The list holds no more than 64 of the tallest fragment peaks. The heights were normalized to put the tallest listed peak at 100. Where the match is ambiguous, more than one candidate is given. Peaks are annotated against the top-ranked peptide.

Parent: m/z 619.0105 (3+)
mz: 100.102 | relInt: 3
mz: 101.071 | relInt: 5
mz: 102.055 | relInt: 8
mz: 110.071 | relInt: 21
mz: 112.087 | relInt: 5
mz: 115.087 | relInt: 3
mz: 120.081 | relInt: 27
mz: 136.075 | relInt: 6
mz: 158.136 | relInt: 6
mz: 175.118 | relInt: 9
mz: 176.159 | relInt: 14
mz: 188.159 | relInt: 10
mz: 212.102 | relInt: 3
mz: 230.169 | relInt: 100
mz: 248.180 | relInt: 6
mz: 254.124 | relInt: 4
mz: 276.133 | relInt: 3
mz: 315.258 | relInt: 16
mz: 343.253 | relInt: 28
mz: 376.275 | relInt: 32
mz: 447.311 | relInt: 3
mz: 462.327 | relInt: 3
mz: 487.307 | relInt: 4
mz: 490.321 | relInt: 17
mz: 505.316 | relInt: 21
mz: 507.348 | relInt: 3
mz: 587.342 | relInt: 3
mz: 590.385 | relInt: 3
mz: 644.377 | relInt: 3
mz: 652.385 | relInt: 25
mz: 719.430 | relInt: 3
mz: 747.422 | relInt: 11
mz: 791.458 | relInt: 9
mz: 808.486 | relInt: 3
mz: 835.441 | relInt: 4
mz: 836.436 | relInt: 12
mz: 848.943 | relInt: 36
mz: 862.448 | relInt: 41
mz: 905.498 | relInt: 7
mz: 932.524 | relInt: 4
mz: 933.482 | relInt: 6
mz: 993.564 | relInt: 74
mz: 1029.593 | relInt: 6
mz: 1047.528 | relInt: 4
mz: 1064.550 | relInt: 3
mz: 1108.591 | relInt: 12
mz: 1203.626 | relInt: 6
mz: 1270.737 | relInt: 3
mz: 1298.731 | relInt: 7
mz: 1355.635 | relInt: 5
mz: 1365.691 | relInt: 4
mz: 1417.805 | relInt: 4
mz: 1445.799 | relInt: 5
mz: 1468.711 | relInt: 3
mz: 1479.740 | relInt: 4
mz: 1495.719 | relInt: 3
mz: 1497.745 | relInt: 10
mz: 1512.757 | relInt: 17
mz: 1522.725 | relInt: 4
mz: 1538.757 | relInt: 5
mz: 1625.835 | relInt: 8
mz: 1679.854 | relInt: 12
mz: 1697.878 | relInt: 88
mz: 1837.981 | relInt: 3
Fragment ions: 376.275 [y1+], 505.316 [y2+], 652.385 [y3+], 808.486 [y4+], 993.564 [y6+], 1108.591 [y7+], 1365.691 [y9+], 1512.757 [y10+], 343.253 [b1+], 490.321 [b2+], 747.422 [b4+], 862.448 [b5+], 933.482 [b6+], 1047.528 [b7+], 1203.626 [b8+], 1479.740 [b10+], 487.307 [y2-H2O+], 791.458 [y4-NH3+], 905.498 [y5-NH3+], 1495.719 [y10-NH3+], 315.258 [a1+], 462.327 [a2+], 590.385 [a3+], 719.430 [a4+], 276.133 [internal FQ], 101.071 [immonium Q], 102.055 [immonium E], 112.087 [immonium R-NH3], 120.081 [immonium F], 230.169 [whole tag]
Suggested sequence: [TMT6plex]-LFQEDANRFEK[TMT6plex]
Posterior probability: 99%
Modifications: a TMT 6/10/11-plex tag on the N-terminus and a TMT 6/10/11-plex tag on K11
Formula: C78[13C]8H133N19[15N]2O24
Calculated monoisotopic mass: 1854.0041 Da
Bond coverage: 9 of 10
Precursor neutral mass: 1854.010 Da

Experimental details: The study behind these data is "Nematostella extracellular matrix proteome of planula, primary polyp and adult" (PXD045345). Organism of origin: Nematostella vectensis. The sample: material: decellularized mesoglea (extracellular matrix). Digestion was done with trypsin. Measured on Q Exactive.